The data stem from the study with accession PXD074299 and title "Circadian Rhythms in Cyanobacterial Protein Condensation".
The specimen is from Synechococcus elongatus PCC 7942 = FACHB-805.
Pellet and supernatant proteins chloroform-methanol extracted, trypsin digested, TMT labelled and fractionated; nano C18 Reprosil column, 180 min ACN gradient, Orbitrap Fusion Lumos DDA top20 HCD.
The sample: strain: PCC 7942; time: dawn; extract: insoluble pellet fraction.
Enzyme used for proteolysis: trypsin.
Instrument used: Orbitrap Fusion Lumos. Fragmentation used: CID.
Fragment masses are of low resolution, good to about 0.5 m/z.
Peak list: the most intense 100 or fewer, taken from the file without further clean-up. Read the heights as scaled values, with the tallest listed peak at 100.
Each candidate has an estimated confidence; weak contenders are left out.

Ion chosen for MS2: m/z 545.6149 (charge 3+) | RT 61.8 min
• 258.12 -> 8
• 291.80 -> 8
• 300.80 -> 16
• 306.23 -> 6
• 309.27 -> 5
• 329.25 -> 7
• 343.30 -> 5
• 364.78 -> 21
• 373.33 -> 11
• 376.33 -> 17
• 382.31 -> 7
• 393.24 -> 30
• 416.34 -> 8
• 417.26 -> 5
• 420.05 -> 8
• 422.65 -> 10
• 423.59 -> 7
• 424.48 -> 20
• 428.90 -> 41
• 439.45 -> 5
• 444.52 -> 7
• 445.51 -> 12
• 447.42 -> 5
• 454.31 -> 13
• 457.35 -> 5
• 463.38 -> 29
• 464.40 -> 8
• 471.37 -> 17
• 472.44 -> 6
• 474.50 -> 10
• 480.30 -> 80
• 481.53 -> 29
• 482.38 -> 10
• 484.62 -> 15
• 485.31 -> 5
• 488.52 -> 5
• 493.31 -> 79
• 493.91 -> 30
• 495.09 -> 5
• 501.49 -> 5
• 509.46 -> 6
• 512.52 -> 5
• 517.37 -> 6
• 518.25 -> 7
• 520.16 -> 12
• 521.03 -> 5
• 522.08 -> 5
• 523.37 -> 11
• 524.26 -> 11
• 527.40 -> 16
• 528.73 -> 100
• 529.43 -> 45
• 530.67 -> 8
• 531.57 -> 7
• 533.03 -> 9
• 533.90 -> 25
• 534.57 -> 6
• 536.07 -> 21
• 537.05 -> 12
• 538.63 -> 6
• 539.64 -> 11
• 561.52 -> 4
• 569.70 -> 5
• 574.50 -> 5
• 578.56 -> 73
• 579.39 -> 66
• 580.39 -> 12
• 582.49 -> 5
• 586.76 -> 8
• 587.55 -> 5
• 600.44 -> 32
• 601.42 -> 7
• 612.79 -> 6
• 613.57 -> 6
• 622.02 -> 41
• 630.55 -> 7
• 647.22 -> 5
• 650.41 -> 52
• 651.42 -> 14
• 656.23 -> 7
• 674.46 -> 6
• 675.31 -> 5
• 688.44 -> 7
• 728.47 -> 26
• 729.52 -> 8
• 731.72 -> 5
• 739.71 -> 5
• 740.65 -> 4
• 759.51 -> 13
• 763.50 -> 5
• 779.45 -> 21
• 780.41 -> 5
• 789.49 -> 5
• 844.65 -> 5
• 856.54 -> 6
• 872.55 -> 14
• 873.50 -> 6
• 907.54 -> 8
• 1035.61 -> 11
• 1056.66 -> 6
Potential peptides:
- (tmt)-LQEQQEAVSSMR	confident, 99%
Modifications: a TMT 6/10/11-plex tag on the N-terminus
Monoisotopic mass: 1633.8297 Da
Precursor error: -4.1 ppm
Intensity explained: 52%
Cleavages seen: 10 of 11
Protein: Peptide chain release factor 1 (prfA, Q31L36)
Species: Synechococcus elongatus
Order taken from the database: M11-R12
Ion assignments: b7^2 = 528.73 | y4 = 480.30 | b6^2 = 493.31 | b8^2 = 578.56 | y5 = 579.39 | y6 = 650.41 | b5^2 = 428.90 | b9^2 = 622.02 | b3 = 600.44 | y3 = 393.24 | b4 = 728.47 | y7 = 779.45 | b2 = 471.37 | y6+i = 651.42 | y8^2 or b2-17 = 454.31 | y5+i = 580.39 | precursor-18^3 = 539.64 | y9 = 1035.61 | y8 = 907.54 | b4+i = 729.52 | b3+i = 601.42 | b5 = 856.54 | b2+i = 472.44 | b7 = 1056.66 | y2 = 306.23 | y7+i = 780.41 | b1 = 343.30